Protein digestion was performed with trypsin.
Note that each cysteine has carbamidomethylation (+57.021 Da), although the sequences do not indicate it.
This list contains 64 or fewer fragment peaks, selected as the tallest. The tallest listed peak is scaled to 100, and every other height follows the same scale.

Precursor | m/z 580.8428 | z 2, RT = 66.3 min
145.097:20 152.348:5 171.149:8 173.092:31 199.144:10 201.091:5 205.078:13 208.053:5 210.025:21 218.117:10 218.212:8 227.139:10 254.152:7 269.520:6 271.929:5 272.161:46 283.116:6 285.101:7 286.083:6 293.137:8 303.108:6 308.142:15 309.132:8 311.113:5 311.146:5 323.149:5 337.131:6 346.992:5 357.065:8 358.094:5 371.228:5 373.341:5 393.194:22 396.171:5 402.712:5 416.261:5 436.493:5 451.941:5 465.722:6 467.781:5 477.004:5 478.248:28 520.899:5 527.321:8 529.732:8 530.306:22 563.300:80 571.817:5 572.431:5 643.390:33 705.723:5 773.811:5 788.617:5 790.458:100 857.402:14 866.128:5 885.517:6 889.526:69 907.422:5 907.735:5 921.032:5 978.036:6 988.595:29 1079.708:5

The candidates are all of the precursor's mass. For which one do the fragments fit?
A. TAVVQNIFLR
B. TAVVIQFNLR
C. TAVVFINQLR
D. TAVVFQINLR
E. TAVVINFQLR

It is C, TAVVFINQLR. b and y ions matched to peaks: 6 for A, 6 for B, 9 for C, 7 for D and 7 for E.

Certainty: 99%
Marked peaks: a2 145.097, int. VV-CO 171.149, b2 173.092, int. VV 199.144, b3-H2O 254.152, b3 272.161, b4 371.228, y3 416.261, y4 530.306, y5 643.390, y6 790.458, y7 889.526, y8 988.595